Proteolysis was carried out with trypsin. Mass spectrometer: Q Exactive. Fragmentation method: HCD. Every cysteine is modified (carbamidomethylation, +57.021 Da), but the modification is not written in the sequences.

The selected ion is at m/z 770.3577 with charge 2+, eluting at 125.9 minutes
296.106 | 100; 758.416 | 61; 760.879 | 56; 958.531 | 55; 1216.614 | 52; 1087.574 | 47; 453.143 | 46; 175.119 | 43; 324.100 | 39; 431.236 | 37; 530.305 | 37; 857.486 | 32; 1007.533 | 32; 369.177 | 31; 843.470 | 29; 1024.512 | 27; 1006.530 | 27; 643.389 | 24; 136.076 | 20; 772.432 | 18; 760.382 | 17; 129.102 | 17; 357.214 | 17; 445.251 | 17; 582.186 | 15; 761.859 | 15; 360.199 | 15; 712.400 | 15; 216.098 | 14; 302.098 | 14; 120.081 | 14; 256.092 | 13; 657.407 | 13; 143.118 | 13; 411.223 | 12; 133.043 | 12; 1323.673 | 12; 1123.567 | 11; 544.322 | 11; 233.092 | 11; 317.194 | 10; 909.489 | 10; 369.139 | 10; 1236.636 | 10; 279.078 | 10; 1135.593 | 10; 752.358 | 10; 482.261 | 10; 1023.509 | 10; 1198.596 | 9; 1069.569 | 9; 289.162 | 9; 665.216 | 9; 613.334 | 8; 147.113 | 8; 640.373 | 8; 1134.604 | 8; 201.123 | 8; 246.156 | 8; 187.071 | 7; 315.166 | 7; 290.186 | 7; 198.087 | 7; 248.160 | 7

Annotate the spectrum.
175.119 = y(1), 289.162 = y(2), 360.199 = y(3), 431.236 = y(4), 530.305 = y(5), 643.389 = y(6), 758.416 = y(7), 857.486 = y(8), 958.531 = y(9), 1087.574 = y(10), 1216.614 = y(11), 324.100 = b(2), 453.143 = b(3), 582.186 = b(4), 1069.569 = y(10)-18, 1198.596 = y(11)-18, 133.043 = a(1), 296.106 = a(2), 201.123 = internal-TV, 136.076 = Y immonium

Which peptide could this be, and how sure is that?
CYEETVDIVAANR, probability 99%

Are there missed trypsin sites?
None were missed.

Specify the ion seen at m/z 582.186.
The ion observed at m/z 582.186 is b(4). It represents the first 4 residues (CYEE), charge 1+.

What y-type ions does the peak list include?
y1, y2, y3, y4, y5, y6, y7, y8, y9, y10 and y11.

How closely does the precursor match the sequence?
The calculated m/z equals 770.3590; accordingly, the error equals -1.7 ppm.